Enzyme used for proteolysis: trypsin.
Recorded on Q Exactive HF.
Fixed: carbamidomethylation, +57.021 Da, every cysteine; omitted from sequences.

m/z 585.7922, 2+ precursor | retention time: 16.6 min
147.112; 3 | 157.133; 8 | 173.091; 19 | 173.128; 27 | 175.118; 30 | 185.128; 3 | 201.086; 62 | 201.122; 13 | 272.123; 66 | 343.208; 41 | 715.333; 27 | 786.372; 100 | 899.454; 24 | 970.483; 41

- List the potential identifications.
  1) AEAIAEQDPAR | high, 99%

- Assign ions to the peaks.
  175.118 (y1+), 343.208 (y3+), 715.333 (y6+), 786.372 (y7+), 899.454 (y8+), 970.483 (y9+), 201.086 (b2+), 272.123 (b3+), 173.091 (a2+), 157.133 (int. AI-CO), 185.128 (int. AI)

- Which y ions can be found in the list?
  y1, y3, y6, y7, y8 and y9.

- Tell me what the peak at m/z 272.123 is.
  m/z 272.123, ion b3+, the first 3 residues (AEA), charge 1+.

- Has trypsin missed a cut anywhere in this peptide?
  There are none.